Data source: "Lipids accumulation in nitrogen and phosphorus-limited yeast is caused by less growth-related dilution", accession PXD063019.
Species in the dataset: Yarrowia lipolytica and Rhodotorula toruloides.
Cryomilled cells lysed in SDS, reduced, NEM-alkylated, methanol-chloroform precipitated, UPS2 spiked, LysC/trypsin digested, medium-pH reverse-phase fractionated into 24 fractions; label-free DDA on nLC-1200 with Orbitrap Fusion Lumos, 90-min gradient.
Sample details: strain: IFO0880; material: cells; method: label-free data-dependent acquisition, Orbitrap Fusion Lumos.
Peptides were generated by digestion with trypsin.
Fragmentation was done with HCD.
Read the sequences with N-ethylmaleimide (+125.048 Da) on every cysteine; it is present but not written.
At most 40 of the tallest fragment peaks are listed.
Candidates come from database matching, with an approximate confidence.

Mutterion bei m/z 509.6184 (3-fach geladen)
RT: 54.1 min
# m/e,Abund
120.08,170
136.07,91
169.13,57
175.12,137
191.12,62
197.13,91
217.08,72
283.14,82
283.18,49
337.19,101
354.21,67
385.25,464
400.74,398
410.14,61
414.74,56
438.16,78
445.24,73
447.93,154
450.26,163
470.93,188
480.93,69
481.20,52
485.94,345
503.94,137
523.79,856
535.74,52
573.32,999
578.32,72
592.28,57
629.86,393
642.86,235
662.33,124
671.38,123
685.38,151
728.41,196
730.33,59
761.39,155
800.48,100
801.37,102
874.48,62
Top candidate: ANT[-18.0106]LVFATARDPIR
Probability: 0.90
Modified residues: dehydration on T3
Chemical formula: C68H111N21O19
Mass error: -2.1 ppm
Matched intensity: 62%
Cleavages seen: 9 of 13
Precursor neutral mass: 1525.833 Da
Assignments: [(120.08, "imm F"), (169.13, "internal-T[-18.0106]L-CO"), (175.12, "y1"), (197.13, "internal-T[-18.0106]L"), (385.25, "y3"), (414.74, "y7^2+"), (447.93, "y12^3+"), (450.26, "y8^2+"), (485.94, "y13^3+"), (503.94, "precursor-NH3^3+"), (523.79, "y9^2+"), (573.32, "y10^2+"), (629.86, "y11^2+"), (671.38, "y12^2+"), (728.41, "y13^2+")]